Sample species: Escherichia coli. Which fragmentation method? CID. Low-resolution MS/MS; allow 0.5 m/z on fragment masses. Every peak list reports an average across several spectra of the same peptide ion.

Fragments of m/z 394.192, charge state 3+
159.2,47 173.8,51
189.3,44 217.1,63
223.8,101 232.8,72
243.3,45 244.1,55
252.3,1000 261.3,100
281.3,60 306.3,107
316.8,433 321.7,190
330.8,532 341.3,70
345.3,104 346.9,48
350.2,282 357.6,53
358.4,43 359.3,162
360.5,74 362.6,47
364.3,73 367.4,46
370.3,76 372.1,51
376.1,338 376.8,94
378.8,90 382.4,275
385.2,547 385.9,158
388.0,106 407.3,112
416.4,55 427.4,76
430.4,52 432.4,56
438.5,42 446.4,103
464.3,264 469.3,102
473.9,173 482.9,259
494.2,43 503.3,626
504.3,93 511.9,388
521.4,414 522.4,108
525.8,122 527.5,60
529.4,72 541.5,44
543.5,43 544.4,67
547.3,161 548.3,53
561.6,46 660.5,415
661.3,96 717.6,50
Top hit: SEKSDLGGTMR (confident, 99%)
PTMs: none
Chemical formula: C46H81N15O19S
Theoretical neutral mass: 1179.5554 Da
Bond coverage: 8 of 10
Residues whose order the peaks leave open: S1-E2, M10-R11
Ions assigned:
159.2,47(?) 173.8,51(?)
189.3,44(?) 217.1,63(b_2)
223.8,101(?) 232.8,72(?)
243.3,45(?) 244.1,55(?)
252.3,1000(?) 261.3,100(y_5++)
281.3,60(?) 306.3,107(y_2)
316.8,433(?) 321.7,190(?)
330.8,532(b_6++) 341.3,70(?)
345.3,104(b_3) 346.9,48(?)
350.2,282(?) 357.6,53(?)
358.4,43(?) 359.3,162(b_7++)
360.5,74(?) 362.6,47(?)
364.3,73(?) 367.4,46(?)
370.3,76(?) 372.1,51(?)
376.1,338(?) 376.8,94(?)
378.8,90(b_8-H2O++) 382.4,275(?)
385.2,547(?) 385.9,158(?)
388.0,106(b_8++) 407.3,112(y_3)
416.4,55(?) 427.4,76(?)
430.4,52(?) 432.4,56(b_4)
438.5,42(b_9++) 446.4,103(y_4-H2O)
464.3,264(y_4) 469.3,102(?)
473.9,173(y_9-H2O++) 482.9,259(y_9++)
494.2,43(?) 503.3,626(?)
504.3,93(?) 511.9,388(?)
521.4,414(y_5) 522.4,108(y_5 isotope)
525.8,122(?) 527.5,60(?)
529.4,72(?) 541.5,44(?)
543.5,43(?) 544.4,67(?)
547.3,161(b_5) 548.3,53(b_5 isotope)
561.6,46(?) 660.5,415(b_6)
661.3,96(?) 717.6,50(?)